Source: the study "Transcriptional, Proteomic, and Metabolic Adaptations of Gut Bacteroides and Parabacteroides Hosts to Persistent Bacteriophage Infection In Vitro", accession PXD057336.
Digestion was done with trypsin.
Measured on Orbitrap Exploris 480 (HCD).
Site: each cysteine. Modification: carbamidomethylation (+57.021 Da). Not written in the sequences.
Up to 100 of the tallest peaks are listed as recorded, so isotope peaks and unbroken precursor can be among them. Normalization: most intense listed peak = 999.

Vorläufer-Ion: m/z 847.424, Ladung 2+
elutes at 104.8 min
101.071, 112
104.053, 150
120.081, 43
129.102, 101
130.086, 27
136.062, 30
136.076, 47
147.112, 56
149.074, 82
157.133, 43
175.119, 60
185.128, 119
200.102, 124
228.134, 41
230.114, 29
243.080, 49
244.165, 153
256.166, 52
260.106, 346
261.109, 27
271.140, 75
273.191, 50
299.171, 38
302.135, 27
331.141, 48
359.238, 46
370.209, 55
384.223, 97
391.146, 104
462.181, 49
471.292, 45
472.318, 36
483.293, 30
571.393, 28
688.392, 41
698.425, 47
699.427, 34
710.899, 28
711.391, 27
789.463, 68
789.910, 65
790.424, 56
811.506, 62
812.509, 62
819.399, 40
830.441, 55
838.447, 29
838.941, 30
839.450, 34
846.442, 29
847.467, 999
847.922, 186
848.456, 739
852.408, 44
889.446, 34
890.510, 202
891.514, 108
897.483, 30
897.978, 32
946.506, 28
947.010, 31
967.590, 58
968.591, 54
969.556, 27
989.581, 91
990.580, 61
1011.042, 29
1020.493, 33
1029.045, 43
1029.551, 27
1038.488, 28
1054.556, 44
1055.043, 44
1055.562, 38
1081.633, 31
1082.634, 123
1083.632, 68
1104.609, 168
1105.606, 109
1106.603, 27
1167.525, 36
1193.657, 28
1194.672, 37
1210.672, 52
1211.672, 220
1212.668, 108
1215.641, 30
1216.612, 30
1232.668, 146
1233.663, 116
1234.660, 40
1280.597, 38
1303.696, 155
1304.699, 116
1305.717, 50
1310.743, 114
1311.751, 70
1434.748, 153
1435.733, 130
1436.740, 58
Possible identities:
1. MQMAQDVTSMVLALR (almost certain, 99%)
Modifications: none
Chemical formula: C70H124N20O22S3
Intensity explained: 32%
Neutral mass: 1692.833 Da
Stretches of unproven order: M1-Q2, S9-M10, A13-L14
Assigned peaks:
b2: 260.106
y8: 890.510
y10: 1104.609
y12: 1303.696
y13: 1434.748
M immonium: 104.053
y11: 1232.668
y11 isotope: 1233.663
y12 isotope: 1304.699
Q immonium: 101.071
y10 isotope: 1105.606
y8 isotope: 891.514
b3: 391.146
y9: 989.581
y7: 789.463
y9 isotope: 990.580
y1: 175.119
b2-NH3: 243.080
b4: 462.181
QMA internal: 331.141
y3: 359.238
y11 2nd isotope: 1234.660
y4: 472.318
y11-NH3: 1215.641
y5: 571.393
y10 2nd isotope: 1106.603
b2 isotope: 261.109
Likely also present: IAAQVENGVLNINLPK [z=2] - y1 147.112, b2 185.128, y2 244.165, b3 256.166, b4 384.223, y4 471.292, b5 483.293, y7 811.506, y9 967.590, y10 1081.633, y11 1210.672